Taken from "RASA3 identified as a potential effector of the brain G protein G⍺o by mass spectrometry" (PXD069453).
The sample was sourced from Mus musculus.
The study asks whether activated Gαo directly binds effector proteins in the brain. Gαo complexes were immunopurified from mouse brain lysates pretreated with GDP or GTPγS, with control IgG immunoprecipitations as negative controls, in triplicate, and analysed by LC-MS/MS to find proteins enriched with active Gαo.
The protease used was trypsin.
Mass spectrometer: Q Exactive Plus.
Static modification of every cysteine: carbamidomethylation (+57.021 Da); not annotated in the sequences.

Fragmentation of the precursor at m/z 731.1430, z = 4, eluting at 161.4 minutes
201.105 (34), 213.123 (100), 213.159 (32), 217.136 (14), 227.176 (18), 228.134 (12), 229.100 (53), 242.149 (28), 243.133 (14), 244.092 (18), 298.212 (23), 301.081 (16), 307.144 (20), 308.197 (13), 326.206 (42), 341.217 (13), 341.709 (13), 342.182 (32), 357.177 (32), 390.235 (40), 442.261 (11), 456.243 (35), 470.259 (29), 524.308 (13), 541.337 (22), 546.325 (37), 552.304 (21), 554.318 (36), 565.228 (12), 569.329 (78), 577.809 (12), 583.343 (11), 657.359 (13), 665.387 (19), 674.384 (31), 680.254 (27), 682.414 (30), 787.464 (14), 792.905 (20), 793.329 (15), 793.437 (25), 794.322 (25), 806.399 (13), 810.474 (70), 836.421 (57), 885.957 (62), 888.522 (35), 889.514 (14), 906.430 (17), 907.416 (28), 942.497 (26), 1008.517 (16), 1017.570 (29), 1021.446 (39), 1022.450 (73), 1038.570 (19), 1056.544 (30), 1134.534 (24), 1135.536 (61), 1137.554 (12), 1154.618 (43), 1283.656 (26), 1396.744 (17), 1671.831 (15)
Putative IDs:
#1 VLENILQPMIVSGMLEHETIQGVSGVK 99%
PTMs: none | Monoisotopic mass: 2920.5402 Da | Mass error: +0.9 ppm | Cleavages seen: 17 of 26 | Precursor neutral mass: 2920.543 Da | Order not shown by the fragments: V1-L2, E3-N4, P8-M9, G13-M14, H17-E18, G22-V23, S24-K27
Peak assignments: 201.105: PM-CO internal, 213.159: b_2+, 227.176: IL internal, 228.134: NI internal, 229.100: PM internal, 242.149: LQ internal, 243.133: LE internal, 244.092: EN internal, 341.217: NIL internal, 342.182: PMI internal, 357.177: LEN internal, 390.235: y_4+, 456.243: b_4+, 470.259: LENI internal, 541.337: a_5+, 546.325: y_6+, 552.304: b_5-NH3+, 569.329: b_5+, 577.809: y_11++, 657.359: y_7-NH3+, 665.387: b_6-NH3+, 674.384: y_7+, 682.414: b_6+, 787.464: y_8+, 792.905: y_15++, 793.437: b_7-NH3+, 810.474: b_7+, 836.421: y_16++, 885.957: y_17++, 888.522: y_9+, 889.514: b_8-H2O+, 942.497: y_18++, 1008.517: b_18-H2O++, 1038.570: b_9+, 1056.544: y_20++, 1154.618: y_11+, 1283.656: y_12+, 1396.744: y_13+, 1671.831: y_16+